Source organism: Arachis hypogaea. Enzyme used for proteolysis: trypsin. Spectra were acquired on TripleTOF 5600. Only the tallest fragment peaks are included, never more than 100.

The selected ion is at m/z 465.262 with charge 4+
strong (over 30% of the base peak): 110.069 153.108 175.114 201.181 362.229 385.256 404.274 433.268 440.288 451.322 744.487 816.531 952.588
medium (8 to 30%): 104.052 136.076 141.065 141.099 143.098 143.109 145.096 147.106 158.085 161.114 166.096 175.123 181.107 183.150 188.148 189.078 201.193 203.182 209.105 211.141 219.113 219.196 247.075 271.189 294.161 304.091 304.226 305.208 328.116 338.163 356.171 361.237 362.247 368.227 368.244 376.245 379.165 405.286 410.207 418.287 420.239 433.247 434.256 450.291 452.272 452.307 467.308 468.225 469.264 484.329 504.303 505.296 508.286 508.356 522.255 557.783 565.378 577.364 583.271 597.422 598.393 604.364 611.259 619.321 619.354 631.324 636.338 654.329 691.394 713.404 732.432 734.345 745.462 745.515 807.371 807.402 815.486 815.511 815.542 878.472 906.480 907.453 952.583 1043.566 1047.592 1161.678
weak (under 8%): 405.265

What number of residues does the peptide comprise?
15 amino acid residues.

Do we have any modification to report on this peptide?
Yes, the peptide carries an iTRAQ 8-plex tag on the N-terminus.

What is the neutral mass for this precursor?
Neutral mass: 1857.019 Da; formula: (m/z − 1.00728) × 4.

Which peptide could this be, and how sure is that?
[iTRAQ8plex]-GAADMGVHAFIVPIR
Confidence in the match: 99%
Lower-ranked matches: none

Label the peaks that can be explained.
imm M at 104.052, imm H at 110.069, int. HAF at 356.171, b1 at 362.229, y3-NH3 at 368.227, y3 at 385.256, b2 at 433.268, y4 at 484.329, b3 at 504.303, b9 2+ at 557.783, b10 2+ at 631.324, y6 at 744.487, b6 at 807.402, y7 at 815.511, a7 at 878.472, b7 at 906.480, y8 at 952.583